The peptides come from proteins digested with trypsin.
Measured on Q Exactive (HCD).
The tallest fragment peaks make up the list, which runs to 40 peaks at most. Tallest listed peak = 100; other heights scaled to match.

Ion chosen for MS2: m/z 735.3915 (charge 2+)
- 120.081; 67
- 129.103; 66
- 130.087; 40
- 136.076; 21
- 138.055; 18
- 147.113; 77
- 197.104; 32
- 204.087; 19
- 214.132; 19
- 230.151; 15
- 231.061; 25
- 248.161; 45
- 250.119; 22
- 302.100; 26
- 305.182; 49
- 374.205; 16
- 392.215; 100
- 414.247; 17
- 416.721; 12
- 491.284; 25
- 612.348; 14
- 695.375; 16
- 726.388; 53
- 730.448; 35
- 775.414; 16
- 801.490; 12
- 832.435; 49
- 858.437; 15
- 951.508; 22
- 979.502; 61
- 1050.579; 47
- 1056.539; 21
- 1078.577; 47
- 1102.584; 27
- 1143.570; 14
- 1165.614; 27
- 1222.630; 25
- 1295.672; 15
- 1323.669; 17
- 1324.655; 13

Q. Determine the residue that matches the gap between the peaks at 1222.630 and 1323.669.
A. Gap 101.039: threonine (T), residue mass 101.048.

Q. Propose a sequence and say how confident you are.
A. GRISPTYGFVSGTK [confident, 99%]

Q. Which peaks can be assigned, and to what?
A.
120.081: imm F
129.103: y(1)-H2O
130.087: y(1)-NH3
136.076: imm Y
147.113: y(1)
197.104: b(2)-NH3
214.132: b(2)
230.151: y(2)-H2O
248.161: y(2)
305.182: y(3)
374.205: y(4)-H2O
392.215: y(4)
414.247: b(4)
416.721: b(8)²⁺
491.284: y(5)
612.348: b(6)
695.375: y(7)
726.388: precursor-H2O²⁺
775.414: b(7)
832.435: b(8)
858.437: y(8)
951.508: a(9)
979.502: b(9)
1050.579: a(10)
1056.539: y(10)
1078.577: b(10)
1143.570: y(11)
1165.614: b(11)
1222.630: b(12)
1295.672: a(13)
1323.669: b(13)

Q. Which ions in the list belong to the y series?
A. y1, y2, y3, y4, y5, y7, y8, y10 and y11.